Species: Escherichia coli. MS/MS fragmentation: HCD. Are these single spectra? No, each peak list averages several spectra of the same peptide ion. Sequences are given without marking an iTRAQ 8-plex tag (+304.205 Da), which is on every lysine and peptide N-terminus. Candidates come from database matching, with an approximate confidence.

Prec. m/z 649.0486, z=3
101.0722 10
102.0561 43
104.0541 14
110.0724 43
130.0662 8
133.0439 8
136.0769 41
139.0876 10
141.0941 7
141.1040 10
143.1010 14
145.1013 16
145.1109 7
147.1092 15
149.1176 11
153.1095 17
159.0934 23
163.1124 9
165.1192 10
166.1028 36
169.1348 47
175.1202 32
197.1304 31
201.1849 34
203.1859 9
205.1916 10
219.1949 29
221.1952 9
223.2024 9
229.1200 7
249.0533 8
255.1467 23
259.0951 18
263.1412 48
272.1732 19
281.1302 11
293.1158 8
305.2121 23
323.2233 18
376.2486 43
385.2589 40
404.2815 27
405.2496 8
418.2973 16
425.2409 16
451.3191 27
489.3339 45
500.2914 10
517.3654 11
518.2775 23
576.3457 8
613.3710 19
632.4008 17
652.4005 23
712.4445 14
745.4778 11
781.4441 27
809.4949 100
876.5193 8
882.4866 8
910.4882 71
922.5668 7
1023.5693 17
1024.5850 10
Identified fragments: 809.4949 y7 | 910.4882 b5 | 489.3339 b2 | 376.2486 b1 | 102.0561 immonium E | 136.0769 immonium Y | 385.2589 y3 | 175.1202 y1 | 781.4441 b4 | 652.4005 b3 | 255.1467 y2-17 | 305.2121 whole tag | 613.3710 y5 | 272.1732 y2 | 1023.5693 b6 | 425.2409 PVLD internal | 712.4445 y6 | 1024.5850 b6 13C | 500.2914 y4 | 405.2496 y7^2 | 882.4866 a5 | 922.5668 y8
Best match: AIYEEIIPVLDLPR
Match confidence: 99%
Mods: only the fixed ones
Chemical formula: C84[13C]7H149N20[15N]O25
Cleavages seen: 13 of 13